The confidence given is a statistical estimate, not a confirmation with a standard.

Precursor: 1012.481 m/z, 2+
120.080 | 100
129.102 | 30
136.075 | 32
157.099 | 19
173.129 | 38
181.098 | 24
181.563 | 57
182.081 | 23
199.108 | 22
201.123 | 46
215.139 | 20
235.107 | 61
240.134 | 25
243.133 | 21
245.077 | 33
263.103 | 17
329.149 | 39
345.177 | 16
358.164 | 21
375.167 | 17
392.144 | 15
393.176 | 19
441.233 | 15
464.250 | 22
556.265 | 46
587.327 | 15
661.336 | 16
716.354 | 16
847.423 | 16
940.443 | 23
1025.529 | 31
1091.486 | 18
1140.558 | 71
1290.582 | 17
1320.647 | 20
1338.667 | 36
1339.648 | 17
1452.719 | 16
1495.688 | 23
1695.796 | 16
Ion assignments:
y1 +Y: 182.081
y2 +F: 329.149
y10: 1290.582
b2 +VT: 201.123
b4 +GS: 345.177
b9: 1025.529
b10 +D: 1140.558
b12 +PT: 1338.667
b15 +IED: 1695.796
b3-H2O: 240.134
b7-H2O: 716.354
b12-H2O: 1320.647
a2: 173.129
int PT-H2O: 181.098
int PT: 199.108
int TI: 215.139
int SF: 235.107
int IE: 243.133
int ED: 245.077
int DF: 263.103
int EDF: 392.144
int TGSF: 393.176
int PTIE: 441.233
int PTIED: 556.265
imm F: 120.080
imm Y: 136.075
Proposed peptide: VTGSFIEKYDPTIEDFY 99%
Modified residues: none
Calculated mass: 2022.9462 Da
Share of listed intensity explained: 73%
Backbone bonds with an ion: 8 of 16
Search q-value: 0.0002
From protein: Ras-related protein Rap-2b (RAP2B, P61225)
Taxon: Homo sapiens
Residues whose order the peaks leave open: V1-T2, G3-S4, F5-E7, K8-Y9, P11-T12, I13-D15

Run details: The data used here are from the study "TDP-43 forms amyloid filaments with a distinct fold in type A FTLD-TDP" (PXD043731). The biological material was derived from Homo sapiens. Proteins were cut into peptides with chymotrypsin. The mass spectrometer used was Orbitrap Eclipse, with HCD as the fragmentation method.